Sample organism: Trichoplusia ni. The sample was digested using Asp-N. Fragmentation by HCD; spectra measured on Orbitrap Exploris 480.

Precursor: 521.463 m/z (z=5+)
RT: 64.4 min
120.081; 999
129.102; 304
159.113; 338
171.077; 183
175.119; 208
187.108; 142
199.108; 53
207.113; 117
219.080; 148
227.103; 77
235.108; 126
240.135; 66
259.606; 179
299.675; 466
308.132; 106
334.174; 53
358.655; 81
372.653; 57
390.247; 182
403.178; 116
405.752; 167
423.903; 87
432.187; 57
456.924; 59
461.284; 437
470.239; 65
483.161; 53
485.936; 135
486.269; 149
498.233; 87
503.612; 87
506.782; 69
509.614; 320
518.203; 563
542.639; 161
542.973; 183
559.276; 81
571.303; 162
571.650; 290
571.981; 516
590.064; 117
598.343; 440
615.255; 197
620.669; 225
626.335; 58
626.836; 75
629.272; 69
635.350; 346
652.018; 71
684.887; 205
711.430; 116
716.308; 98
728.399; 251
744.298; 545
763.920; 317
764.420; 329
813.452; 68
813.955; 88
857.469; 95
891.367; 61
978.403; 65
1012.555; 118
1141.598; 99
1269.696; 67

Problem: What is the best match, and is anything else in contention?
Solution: DMRDPEFSVASVKESDVIHASKR
Assignment confidence: 99%

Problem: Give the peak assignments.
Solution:
120.08 immonium F
159.11 internal-SV-CO
175.12 y1
187.11 internal-SV
199.11 internal-PE-CO
207.11 internal-FS-CO
219.08 a2
227.10 internal-PE
235.11 internal-FS
259.61 b4²⁺
299.68 y5²⁺
308.13 b5²⁺
334.17 internal-FSV
372.65 b6²⁺
390.25 y3
403.18 b3
405.75 y7²⁺
423.90 y11³⁺
456.92 y12³⁺
461.28 y4
485.94 y13³⁺
486.27 y13³⁺ 13C
498.23 internal-RDPE
506.78 y9²⁺
509.61 y14³⁺
518.20 b4
542.64 y15³⁺
542.97 y15³⁺ 13C
571.30 y10²⁺
571.65 y16³⁺
571.98 y16³⁺ 13C
598.34 y5
615.26 b5
620.67 y17³⁺
626.84 y11-NH3²⁺
635.35 y11²⁺
684.89 y12²⁺
711.43 y6
716.31 a6
728.40 y13²⁺
744.30 b6
763.92 y14²⁺
764.42 y14²⁺ 13C
813.45 y15²⁺
813.96 y15²⁺ 13C
891.37 b7
978.40 b8
1012.56 y9
1141.60 y10
1269.70 y11